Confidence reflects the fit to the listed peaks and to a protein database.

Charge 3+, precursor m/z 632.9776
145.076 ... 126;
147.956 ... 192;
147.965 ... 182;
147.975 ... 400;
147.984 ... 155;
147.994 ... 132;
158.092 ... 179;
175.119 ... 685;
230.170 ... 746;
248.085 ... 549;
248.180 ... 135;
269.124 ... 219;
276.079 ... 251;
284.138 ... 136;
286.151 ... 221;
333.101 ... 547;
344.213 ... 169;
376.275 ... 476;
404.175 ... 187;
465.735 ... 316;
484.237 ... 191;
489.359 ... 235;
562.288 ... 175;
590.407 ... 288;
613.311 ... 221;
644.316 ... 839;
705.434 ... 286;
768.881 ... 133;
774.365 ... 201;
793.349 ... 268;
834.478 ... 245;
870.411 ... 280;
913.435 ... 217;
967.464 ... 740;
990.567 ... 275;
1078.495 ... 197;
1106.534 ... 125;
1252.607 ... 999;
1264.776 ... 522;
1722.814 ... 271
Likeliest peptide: (tmt)-NWDERPPEPWADR (prob. 99%)
Molecular formula: C82[13C]4H122N23[15N]O25
Monoisotopic mass: 1895.9117 Da
Mass error: -0.4 ppm
Bonds covered: 8 of 12
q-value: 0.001
Precursor neutral mass: 1895.911 Da
Order not shown by the fragments: W2-D3, P7-E8, P9-W10, A11-D12
Ions assigned: 158.09: y1-17 | 175.12: y1 | 230.17: intact tag | 284.14: internal-PW | 286.15: internal-ER | 344.21: b1 | 465.74: b5^2 | 484.24: y8^2 | 562.29: y9^2 | 644.32: y5 | 768.88: b10^2 | 774.37: b4 | 870.41: y7 | 913.44: b5-17 | 967.46: y8 | 1106.53: y9-17 | 1252.61: y10 | 1722.81: b12

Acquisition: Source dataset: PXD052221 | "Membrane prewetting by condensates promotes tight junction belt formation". This sample is of Canis lupus familiaris origin. Peptides were generated by digestion with trypsin. Source instrument: Orbitrap Fusion Lumos.